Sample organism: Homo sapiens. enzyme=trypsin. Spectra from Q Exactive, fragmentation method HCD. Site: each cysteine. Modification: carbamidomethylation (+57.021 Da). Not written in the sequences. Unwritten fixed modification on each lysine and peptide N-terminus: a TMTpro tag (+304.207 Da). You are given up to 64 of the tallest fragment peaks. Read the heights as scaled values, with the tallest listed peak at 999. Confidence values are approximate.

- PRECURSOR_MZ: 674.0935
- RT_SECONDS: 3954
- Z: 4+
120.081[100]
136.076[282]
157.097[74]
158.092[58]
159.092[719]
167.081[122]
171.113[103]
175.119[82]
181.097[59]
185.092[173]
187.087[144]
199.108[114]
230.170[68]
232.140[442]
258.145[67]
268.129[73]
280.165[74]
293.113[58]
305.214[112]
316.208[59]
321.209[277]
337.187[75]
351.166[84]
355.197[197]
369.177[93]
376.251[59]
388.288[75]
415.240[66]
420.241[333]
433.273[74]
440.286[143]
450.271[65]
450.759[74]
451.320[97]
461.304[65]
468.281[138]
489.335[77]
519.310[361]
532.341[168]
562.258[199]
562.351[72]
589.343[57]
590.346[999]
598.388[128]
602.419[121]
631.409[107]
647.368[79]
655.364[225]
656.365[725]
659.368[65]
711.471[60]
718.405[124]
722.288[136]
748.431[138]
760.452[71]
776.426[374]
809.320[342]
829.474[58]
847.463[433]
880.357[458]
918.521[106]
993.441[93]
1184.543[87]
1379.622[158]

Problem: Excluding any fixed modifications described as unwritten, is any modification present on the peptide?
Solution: No, there is none to report.

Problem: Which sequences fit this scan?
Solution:
1) DVAWAPSIGLPTSTIASCSQDGR	confident

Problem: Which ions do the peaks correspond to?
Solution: {"590.346": "b3", "159.092": "immonium W", "880.357": "y8", "232.140": "y2", "847.463": "b5", "776.426": "b4", "519.310": "b2", "809.320": "y7", "420.241": "b1", "562.258": "y5", "355.197": "internal PSIG", "185.092": "internal PS", "1379.622": "y13", "468.281": "internal PSIGL", "748.431": "a4", "722.288": "y6", "167.081": "internal PS-H2O", "199.108": "internal PT", "305.214": "whole tag", "171.113": "internal VA", "993.441": "y9", "175.119": "y1", "157.097": "internal PS-CO", "562.351": "a3", "258.145": "internal SIG", "181.097": "internal PT-H2O", "158.092": "y1-NH3"}

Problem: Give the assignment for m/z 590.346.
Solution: The peak at m/z 590.346 is the ion b3, which here means the first 3 residues (DVA), charge 1+.

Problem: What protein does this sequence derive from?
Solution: Protein SEC13 homolog (SEC13, P55735), residues 217 to 239.